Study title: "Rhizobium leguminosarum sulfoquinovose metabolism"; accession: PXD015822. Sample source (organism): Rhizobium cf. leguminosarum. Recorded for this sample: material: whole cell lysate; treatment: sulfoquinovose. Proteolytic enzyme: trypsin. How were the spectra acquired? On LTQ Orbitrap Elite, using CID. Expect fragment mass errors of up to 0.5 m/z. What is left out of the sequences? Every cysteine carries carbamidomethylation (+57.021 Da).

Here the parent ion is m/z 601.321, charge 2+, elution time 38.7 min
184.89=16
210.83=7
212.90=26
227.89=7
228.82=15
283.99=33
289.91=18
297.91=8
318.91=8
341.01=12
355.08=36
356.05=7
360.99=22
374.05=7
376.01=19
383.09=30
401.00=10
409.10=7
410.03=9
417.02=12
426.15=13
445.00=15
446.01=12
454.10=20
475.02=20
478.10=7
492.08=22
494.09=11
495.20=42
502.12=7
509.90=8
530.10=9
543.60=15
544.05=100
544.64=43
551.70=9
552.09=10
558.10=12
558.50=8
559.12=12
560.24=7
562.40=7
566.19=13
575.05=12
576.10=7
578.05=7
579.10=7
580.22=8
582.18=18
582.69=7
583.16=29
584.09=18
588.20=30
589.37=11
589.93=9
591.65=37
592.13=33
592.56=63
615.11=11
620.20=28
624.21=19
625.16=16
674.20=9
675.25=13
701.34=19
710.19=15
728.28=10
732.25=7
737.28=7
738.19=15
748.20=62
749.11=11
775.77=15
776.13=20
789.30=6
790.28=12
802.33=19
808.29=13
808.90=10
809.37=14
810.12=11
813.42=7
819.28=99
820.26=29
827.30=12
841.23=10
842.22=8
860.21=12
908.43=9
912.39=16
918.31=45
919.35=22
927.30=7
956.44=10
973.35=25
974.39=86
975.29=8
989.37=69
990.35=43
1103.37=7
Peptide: VLAVAQQMADR, 0.99
Calculated mass: 1200.6285 Da | Bonds covered: 9 of 10
Matched peaks: 289.91 = y2 +DR, 360.99 = y3 +A, 492.08 = y4 +M, 620.20 = y5 +Q, 748.20 = y6 +Q, 819.28 = y7 +A, 410.03 = y7++, 918.31 = y8 +V, 989.37 = y9 +A, 495.20 = y9++, 551.70 = y10++ +L, 212.90 = b2 +VL, 283.99 = b3 +A, 383.09 = b4 +V, 454.10 = b5 +A, 582.18 = b6 +Q, 912.39 = b9 +QMA, 813.42 = a8, 592.56 = precursor-H2O++, 749.11 = y6 13C, 820.26 = y7 13C, 919.35 = y8 13C, 990.35 = y9 13C